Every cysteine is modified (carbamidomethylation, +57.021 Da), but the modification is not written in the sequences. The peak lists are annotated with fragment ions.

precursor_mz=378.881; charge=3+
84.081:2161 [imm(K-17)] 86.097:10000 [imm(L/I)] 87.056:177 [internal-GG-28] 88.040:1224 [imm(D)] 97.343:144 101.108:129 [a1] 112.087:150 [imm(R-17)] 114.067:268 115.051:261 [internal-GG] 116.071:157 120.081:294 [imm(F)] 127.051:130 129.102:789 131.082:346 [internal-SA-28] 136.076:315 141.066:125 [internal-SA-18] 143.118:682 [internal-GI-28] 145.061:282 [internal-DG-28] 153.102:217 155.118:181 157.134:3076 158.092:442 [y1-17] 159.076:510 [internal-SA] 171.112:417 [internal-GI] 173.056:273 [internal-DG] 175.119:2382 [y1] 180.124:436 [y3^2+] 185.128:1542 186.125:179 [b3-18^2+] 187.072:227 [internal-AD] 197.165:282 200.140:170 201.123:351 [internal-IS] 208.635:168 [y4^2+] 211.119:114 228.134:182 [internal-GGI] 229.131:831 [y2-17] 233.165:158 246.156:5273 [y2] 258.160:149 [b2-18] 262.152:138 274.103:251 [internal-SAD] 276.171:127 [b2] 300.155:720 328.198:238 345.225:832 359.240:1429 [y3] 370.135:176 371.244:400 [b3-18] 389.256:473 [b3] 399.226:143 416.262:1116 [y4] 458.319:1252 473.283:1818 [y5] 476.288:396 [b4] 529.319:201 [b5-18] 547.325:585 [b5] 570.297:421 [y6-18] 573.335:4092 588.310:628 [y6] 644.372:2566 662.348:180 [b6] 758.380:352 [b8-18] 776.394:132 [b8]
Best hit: KFISADGGIAR
Match confidence: low, 50%
Close rivals: KFISADGGLAR - low, 50%
Observed mass: 1133.621 Da
Looks chimeric with: LADIVAR (2+), giving b2 185.128, b3 300.155, y3 345.225, y5 573.335, y6 644.372

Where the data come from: The specimen is from Moorella thermoacetica ATCC 39073. Experimental condition: strain: ATCC 39073; material: spores; treatment: sporulation at 55 °C; medium: meat liver agar; extract: total spore protein extract. Cleavage enzyme: trypsin. Acquisition details: instrument Exactive Plus, fragmentation HCD.